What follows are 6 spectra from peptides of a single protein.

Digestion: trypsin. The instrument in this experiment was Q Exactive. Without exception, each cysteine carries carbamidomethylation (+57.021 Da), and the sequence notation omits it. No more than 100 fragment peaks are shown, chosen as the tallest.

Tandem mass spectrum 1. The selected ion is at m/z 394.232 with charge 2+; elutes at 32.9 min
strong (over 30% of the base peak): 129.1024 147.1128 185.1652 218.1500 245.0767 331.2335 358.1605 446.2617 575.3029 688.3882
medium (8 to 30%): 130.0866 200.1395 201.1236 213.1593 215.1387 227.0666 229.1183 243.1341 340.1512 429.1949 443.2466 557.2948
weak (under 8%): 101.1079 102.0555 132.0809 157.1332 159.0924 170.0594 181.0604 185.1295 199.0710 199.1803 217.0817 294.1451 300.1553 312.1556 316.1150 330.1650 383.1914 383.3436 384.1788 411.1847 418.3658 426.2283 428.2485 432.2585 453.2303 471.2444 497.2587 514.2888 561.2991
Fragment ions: imm. K (101.1079); imm. E (102.0555); y1-18 (129.1024); y1-17 (130.0866); y1 (147.1128); internal LA-28 (157.1332); internal LA (185.1295); a2 (185.1652); y2-18 (200.1395); y2-17 (201.1236); b2 (213.1593); internal LE-28 (215.1387); internal ED-28 (217.0817); y2 (218.1500); internal ED-18 (227.0666); internal DL (229.1183); internal LE (243.1341); internal ED (245.0767); internal DLA (300.1553); y3 (331.2335); internal LED-18 (340.1512); internal LED (358.1605); y4-18 (428.2485); internal EDLA (429.1949); y4 (446.2617); internal LEDL (471.2444); y5-18 (557.2948); y5 (575.3029); y6 (688.3882)
Candidate: VLEDLAK (99%)

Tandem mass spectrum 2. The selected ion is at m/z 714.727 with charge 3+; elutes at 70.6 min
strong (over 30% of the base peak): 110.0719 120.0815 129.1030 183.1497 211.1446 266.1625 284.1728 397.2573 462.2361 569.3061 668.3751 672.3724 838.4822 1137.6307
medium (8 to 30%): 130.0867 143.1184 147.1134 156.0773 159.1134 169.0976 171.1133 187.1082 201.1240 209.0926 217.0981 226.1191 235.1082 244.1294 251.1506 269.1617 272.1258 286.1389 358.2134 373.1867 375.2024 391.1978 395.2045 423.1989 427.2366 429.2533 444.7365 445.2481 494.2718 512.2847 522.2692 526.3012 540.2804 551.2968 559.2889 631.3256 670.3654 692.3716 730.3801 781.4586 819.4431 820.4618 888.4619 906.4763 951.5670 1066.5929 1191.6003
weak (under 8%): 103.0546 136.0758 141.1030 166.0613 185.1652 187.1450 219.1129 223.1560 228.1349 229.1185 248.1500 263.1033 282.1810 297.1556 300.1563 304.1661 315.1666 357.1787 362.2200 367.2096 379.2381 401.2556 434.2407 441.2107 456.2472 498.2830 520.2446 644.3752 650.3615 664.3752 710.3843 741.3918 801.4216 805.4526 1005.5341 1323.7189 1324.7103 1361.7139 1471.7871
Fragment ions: imm. H (110.0719); imm. F (120.0815); y1-18 (129.1030); y1-17 (130.0867); internal AP-28 (141.1030); internal VA-28 (143.1184); y1 (147.1134); internal SV-28 (159.1134); internal AP (169.0976); internal VA (171.1133); internal PI-28 (183.1497); internal SV (187.1082); internal DL-28 (201.1240); internal PI (211.1446); internal FS-18 (217.0981); internal FA (219.1129); internal LH-28 (223.1560); b2-18 (226.1191); internal DL (229.1185); internal FS (235.1082); b2 (244.1294); internal LH (251.1506); y2-18 (266.1625); internal VGD (272.1258); internal API (282.1810); y2 (284.1728); internal VAD (286.1389); internal ADL (300.1563); internal ADLG (357.1787); internal PIF (358.2134); b3-18 (373.1867); b3 (391.1978); y3 (397.2573); internal GDLH (423.1989); internal FAPI (429.2533); a4 (434.2407); b8-18^2 (444.7365); internal PIFS (445.2481); b4 (462.2361); y4-18 (494.2718); y4 (512.2847); y5-18 (551.2968); b5 (559.2889); y5 (569.3061); a6 (644.3752); y6-18 (650.3615); y6 (668.3751); b6 (672.3724); y7 (781.4586); b7 (819.4431); y8 (838.4822); b8-18 (888.4619); b8 (906.4763); y9 (951.5670); y10 (1066.5929); y11 (1137.6307); b11 (1191.6003); b13 (1361.7139)
Candidate: DKFAPIFSVADLGIVGDLHK (99%)

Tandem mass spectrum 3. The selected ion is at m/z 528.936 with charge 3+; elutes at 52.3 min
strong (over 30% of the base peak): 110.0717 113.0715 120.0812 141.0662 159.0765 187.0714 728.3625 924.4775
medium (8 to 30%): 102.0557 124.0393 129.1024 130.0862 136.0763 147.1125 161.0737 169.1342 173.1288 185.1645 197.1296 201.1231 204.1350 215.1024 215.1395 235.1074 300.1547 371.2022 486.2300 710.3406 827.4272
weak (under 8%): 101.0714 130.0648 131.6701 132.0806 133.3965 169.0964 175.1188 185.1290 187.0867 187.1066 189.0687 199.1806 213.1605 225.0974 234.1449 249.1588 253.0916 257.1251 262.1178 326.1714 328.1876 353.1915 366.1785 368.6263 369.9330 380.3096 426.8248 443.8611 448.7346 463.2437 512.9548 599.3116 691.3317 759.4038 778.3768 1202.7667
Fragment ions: imm. E (102.0557); imm. H (110.0717); imm. F (120.0812); y1-18 (129.1024); y1-17 (130.0862); y1 (147.1125); a2 (159.0765); internal PV-28 (169.1342); internal IV-28 (185.1645); b2 (187.0714); internal VD-28 (187.1066); internal PV (197.1296); internal IV (213.1605); internal VD (215.1024); internal HS (225.0974); y2 (234.1449); y4-17^2 (235.1074); internal DH (253.0916); b3 (300.1547); internal PVE (326.1714); internal IVD (328.1876); y3-18 (353.1915); internal IDH (366.1785); y3 (371.2022); y4 (486.2300); y5 (599.3116); y6-18 (710.3406); y6 (728.3625); y7 (827.4272); y8 (924.4775)
Candidate: GEIVDFPVEIDHSK (99%)

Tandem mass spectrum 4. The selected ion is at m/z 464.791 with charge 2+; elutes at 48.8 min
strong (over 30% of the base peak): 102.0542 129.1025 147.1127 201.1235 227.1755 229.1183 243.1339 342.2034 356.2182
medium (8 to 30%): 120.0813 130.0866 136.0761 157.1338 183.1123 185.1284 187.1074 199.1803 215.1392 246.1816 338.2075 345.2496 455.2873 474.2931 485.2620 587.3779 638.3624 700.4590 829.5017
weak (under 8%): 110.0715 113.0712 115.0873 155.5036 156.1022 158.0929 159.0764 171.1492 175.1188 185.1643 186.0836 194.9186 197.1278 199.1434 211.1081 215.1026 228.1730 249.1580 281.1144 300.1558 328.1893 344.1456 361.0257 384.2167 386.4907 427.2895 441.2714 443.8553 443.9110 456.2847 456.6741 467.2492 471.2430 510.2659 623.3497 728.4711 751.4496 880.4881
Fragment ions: imm. E (102.0542); y1-18 (129.1025); y1-17 (130.0866); y1 (147.1127); internal VV-28 (171.1492); internal VV (199.1434); internal IL-28 (199.1803); a2 (201.1235); b2-18 (211.1081); internal EI-28 (215.1392); internal IL (227.1755); y2-18 (228.1730); b2 (229.1183); internal EI (243.1339); y2 (246.1816); internal EVV (328.1893); internal EIL-18 (338.2075); b3 (342.2034); y3 (345.2496); internal EIL (356.2182); a4 (427.2895); internal LEVV (441.2714); b4 (455.2873); y4-18 (456.2847); y4 (474.2931); internal EILE (485.2620); y5 (587.3779); y6 (700.4590); y7 (829.5017)
Candidate: VEILEVVK (99%)

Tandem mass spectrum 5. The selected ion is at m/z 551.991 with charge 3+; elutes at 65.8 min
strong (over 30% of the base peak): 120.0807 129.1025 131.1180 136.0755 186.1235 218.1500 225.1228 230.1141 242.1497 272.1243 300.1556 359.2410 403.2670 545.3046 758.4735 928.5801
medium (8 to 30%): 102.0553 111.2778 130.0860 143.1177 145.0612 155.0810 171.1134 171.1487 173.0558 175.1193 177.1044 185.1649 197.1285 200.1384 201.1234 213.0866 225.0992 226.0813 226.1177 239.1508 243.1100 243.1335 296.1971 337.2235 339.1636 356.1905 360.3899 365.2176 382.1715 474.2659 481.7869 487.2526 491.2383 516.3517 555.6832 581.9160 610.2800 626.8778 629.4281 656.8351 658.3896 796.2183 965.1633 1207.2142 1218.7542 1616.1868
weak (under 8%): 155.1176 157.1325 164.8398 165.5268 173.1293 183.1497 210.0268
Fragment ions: imm. E (102.0553); y1-18 (129.1025); y1-17 (130.0860); a2 (145.0612); b2 (173.0558); y2-18 (200.1384); y2-17 (201.1234); y2 (218.1500); b3 (272.1243); internal GLE (300.1556); internal LQN (356.1905); y4 (403.2670); y5 (516.3517); b6-17 (610.2800); y6 (629.4281); y7 (758.4735); y9 (928.5801)
Candidate: DGVLQNVGLELLGKAK (99%)
Looks chimeric with: VVGQDEAVTVIADAIR (3+), giving y1 (175.1193); y3 (359.2410); y4 (474.2659); y5 (545.3046); y6 (658.3896)

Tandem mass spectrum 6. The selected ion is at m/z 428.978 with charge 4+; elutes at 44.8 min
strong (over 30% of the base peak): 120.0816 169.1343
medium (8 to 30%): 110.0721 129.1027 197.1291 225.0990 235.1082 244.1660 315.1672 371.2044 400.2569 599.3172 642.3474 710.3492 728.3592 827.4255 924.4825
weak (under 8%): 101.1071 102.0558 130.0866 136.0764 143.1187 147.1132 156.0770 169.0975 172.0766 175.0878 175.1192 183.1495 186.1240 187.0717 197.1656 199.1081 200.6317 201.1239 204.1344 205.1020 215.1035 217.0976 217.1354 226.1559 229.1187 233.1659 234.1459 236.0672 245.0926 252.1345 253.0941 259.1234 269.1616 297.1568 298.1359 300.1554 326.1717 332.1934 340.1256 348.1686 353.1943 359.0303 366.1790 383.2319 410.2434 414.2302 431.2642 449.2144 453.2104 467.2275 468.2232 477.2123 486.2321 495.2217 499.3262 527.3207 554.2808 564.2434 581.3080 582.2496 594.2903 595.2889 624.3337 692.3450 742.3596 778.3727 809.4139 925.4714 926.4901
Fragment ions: a1 (101.1071); imm. E (102.0558); imm. H (110.0721); imm. F (120.0816); y1-18 (129.1027); y1-17 (130.0866); y1 (147.1132); b2-17 (169.0975); internal PV-28 (169.1343); b2 (186.1240); internal GE (187.0717); internal PV (197.1291); internal VE-28 (201.1239); internal VD (215.1035); internal HS (225.0990); internal VE (229.1187); y2 (234.1459); y4-17^2 (235.1082); internal DH (253.0941); b3-18 (297.1568); internal GEI (300.1554); b3 (315.1672); internal PVE (326.1717); internal DHS (340.1256); y3-18 (353.1943); internal IDH (366.1790); y3 (371.2044); b4-18 (410.2434); internal IDHS (453.2104); y4-18 (468.2232); y4 (486.2321); internal EIDH (495.2217); a5 (499.3262); b5 (527.3207); internal PVEID (554.2808); y5-18 (581.3080); y5 (599.3172); b6-18 (624.3337); b6 (642.3474); y6-18 (710.3492); y6 (728.3592); y7-18 (809.4139); y7 (827.4255); y8 (924.4825)
Candidate: KGEIVDFPVEIDHSK (99%)

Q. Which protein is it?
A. Electron transfer flavoprotein subunit alpha (etfA, A0A0B7GWC8, Treponema phagedenis).

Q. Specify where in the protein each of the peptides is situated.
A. DGVLQNVGLELLGKAK (17-32), KGEIVDFPVEIDHSK (178-192), GEIVDFPVEIDHSK (179-192), VEILEVVK (195-202), VLEDLAK (231-237), DKFAPIFSVADLGIVGDLHK (300-319).

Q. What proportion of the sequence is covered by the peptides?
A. They cover 66 of 335 residues (20%).